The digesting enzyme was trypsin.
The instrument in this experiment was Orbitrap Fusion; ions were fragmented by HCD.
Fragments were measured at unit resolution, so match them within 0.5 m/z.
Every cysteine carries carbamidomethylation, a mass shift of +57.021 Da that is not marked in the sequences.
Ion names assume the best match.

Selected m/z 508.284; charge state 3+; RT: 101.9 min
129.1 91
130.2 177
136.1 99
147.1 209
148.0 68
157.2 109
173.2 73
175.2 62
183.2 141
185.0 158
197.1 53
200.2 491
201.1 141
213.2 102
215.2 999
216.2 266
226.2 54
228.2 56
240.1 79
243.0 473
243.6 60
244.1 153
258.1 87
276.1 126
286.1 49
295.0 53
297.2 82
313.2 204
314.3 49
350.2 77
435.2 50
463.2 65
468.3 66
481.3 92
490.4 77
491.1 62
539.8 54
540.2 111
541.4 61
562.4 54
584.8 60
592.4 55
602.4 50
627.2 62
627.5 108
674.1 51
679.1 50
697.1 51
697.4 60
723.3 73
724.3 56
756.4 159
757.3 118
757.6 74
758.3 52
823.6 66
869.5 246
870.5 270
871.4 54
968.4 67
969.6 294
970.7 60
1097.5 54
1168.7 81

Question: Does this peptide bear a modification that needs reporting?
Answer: None to report.

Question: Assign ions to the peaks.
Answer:
147.1,y1
276.1,y2
490.4,y4
627.5,y5
756.4,y6
869.5,y7
435.2,y7++
968.4,y8
243.0,b2
129.1,y1-H2O
258.1,y2-H2O
539.8,y9-H2O++
215.2,a2

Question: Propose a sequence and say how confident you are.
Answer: LEIAQVLEHTLEK, 99%

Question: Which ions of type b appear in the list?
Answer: b2.

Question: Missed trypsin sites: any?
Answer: Missed cleavages: none.